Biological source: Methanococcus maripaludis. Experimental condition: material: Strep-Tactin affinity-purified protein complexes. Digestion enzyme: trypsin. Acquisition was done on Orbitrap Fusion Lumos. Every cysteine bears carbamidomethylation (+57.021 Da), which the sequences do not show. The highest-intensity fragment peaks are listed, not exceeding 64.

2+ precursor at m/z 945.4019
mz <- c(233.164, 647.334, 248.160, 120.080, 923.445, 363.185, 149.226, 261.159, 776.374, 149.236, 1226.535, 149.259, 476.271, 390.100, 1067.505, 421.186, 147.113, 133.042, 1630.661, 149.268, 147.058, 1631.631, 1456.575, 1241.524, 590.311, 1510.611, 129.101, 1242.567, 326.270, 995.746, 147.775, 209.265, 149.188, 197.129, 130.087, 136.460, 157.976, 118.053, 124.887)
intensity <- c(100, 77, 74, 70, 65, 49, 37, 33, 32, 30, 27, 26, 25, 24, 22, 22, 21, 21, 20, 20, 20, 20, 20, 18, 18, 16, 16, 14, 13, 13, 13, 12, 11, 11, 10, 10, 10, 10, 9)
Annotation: no assignments
Call: unknown